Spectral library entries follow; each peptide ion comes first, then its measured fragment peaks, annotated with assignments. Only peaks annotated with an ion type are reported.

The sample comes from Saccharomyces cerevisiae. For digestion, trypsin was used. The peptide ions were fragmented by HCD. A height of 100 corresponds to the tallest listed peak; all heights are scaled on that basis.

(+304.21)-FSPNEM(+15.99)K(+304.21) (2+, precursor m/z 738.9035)
BEGIN PEAKS
305.214;12% (cleaved tag)
341.145;2% (internal PNE)
424.288;17% (a1)
451.320;11% (y1)
452.282;34% (b1)
511.320;4% (a2)
534.357;14% (y2-CH4SO)
539.315;28% (b2)
598.354;6% (y2)
663.400;2% (y3-CH4SO)
706.904;100% (p-CH4SO 2+)
722.415;4% (a4)
750.411;8% (b4)
777.441;5% (y4-CH4SO)
851.456;7% (a5)
874.494;33% (y5-CH4SO)
879.452;19% (b5)
938.493;10% (y5)
961.525;22% (y6-CH4SO)
962.487;7% (b6-CH4SO)
1025.523;9% (y6)
END PEAKS
Chance of being right: 98%

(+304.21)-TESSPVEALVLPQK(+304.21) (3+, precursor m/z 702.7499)
BEGIN PEAKS
169.133;7% (internal PV-CO)
197.128;5% (internal PV)
226.118;5% (internal PQ)
305.214;10% (cleaved tag)
326.171;24% (internal PVE)
338.719;25% (y3 2+)
395.261;3% (y4 2+)
397.208;6% (internal PVEA)
451.320;37% (y1)
535.305;5% (b2)
562.353;4% (y2-NH3)
579.379;9% (y2)
622.338;6% (b3)
676.432;100% (y3)
681.373;3% (a4)
691.358;21% (b4-H2O)
709.369;52% (b4)
788.411;3% (b5-H2O)
789.516;14% (y4)
888.584;4% (y5)
905.490;21% (b6)
1034.533;12% (b7)
1105.570;38% (b8)
1218.655;14% (b9)
1317.725;5% (b10)
END PEAKS
Chance of being right: 99%

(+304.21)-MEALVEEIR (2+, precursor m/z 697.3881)
BEGIN PEAKS
158.092;14% (y1-NH3)
175.119;86% (y1)
288.202;100% (y2)
305.214;57% (cleaved tag)
408.260;13% (a1)
417.245;28% (y3)
565.297;11% (b2)
636.335;35% (b3)
749.419;41% (b4)
758.437;12% (y6)
830.480;36% (b5-H2O)
848.489;15% (b5)
958.524;19% (y8)
977.531;15% (b6)
END PEAKS
Chance of being right: 99%

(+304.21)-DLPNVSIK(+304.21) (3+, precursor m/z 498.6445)
BEGIN PEAKS
159.113;1% (internal VS-CO)
173.128;12% (internal SI-CO)
184.108;1% (internal PN-CO)
187.108;3% (internal VS)
201.123;1% (internal SI)
212.103;19% (internal PN)
282.705;2% (y2 2+)
305.214;6% (cleaved tag)
420.241;43% (b1)
451.320;88% (y1)
505.331;9% (a2)
533.326;100% (b2)
564.404;32% (y2)
630.380;2% (b3)
633.425;1% (y3-H2O)
651.436;42% (y3)
716.426;9% (a4)
726.411;1% (b4-H2O)
744.421;74% (b4)
750.503;4% (y4)
815.494;3% (a5)
843.489;4% (b5)
864.546;2% (y5)
912.510;11% (b6-H2O)
913.502;3% (b6-NH3)
930.523;3% (b6)
END PEAKS
Chance of being right: 99%

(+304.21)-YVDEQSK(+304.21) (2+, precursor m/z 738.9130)
BEGIN PEAKS
305.214;58% (cleaved tag)
440.282;47% (a1)
451.320;55% (y1)
468.277;100% (b1)
538.352;67% (y2)
567.346;42% (b2)
649.386;6% (y3-NH3)
666.411;26% (y3)
682.373;76% (b3)
730.407;10% (p-NH3 2+)
777.443;10% (y4-H2O)
783.421;9% (a4)
795.453;50% (y4)
811.415;32% (b4)
910.479;33% (y5)
911.482;58% (a5)
939.473;35% (b5)
1009.549;19% (y6)
1026.504;11% (b6)
END PEAKS
Chance of being right: 99%

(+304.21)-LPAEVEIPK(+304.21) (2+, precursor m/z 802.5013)
BEGIN PEAKS
141.102;3% (internal PA-CO)
169.097;3% (internal PA)
298.139;13% (internal PAE)
305.214;25% (cleaved tag)
387.238;5% (y4-NH3 2+)
390.304;32% (a1)
397.208;3% (internal PAEV)
418.299;77% (b1)
451.320;21% (y1)
526.250;13% (internal PAEVE)
548.373;100% (y2)
586.390;3% (b3)
639.334;6% (internal PAEVEI)
661.456;7% (y3)
715.431;14% (b4)
790.499;7% (y4)
814.499;9% (b5)
889.567;6% (y5)
915.546;3% (a6)
943.541;30% (b6)
1056.627;23% (b7)
1186.700;26% (y8)
END PEAKS
Chance of being right: 99%